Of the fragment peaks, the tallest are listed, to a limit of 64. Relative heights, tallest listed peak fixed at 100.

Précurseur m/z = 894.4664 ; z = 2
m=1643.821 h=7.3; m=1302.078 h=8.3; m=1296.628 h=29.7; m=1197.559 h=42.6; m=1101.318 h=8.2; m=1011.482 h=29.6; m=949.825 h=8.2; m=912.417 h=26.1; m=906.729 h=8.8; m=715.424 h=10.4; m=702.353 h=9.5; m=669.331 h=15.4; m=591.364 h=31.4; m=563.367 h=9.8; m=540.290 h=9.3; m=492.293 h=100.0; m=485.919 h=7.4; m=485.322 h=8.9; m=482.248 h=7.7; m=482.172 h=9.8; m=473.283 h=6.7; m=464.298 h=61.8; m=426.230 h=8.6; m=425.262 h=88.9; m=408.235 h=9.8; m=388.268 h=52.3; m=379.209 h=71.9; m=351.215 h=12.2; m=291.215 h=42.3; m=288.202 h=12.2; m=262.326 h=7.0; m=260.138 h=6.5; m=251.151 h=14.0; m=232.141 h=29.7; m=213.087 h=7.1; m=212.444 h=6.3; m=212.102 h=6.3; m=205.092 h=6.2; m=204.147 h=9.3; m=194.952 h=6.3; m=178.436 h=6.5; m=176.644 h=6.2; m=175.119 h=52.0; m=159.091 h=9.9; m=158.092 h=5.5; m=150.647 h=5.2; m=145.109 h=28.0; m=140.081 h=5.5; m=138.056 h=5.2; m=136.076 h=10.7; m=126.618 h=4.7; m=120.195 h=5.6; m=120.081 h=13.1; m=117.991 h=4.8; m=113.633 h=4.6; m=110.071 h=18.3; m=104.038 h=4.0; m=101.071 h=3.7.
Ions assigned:
175.119	y1 +R
288.202	y2 +L
425.262	y3 +H
540.290	y4 +D
669.331	y5 +E
912.417	y7 +NE
1011.482	y8 +V
1197.559	y9 +W
1296.628	y10 +V
232.141	b1 +(+144.10)-S
379.209	b2 +F
492.293	b3 +L
591.364	b4 +V
158.092	y1-NH3
408.235	y3-NH3
204.147	a1
351.215	a2
464.298	a3
563.367	a4
251.151	internal-HL
110.071	imm H
120.081	imm F
159.091	imm W
145.109	cleaved tag
What it could be:
* (+144.10)-SFLVWVNEEDHLR, 0.99
Elemental formula: C79[13C]3H122N21[15N]O23 | Monoisotopic mass: 1786.9124 Da | Bond coverage: 11 of 12 | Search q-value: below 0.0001 | Observed mass: 1786.918 Da

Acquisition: The sample comes from Mus musculus. Proteins were proteolysed with trypsin. These spectra were measured on Q Exactive.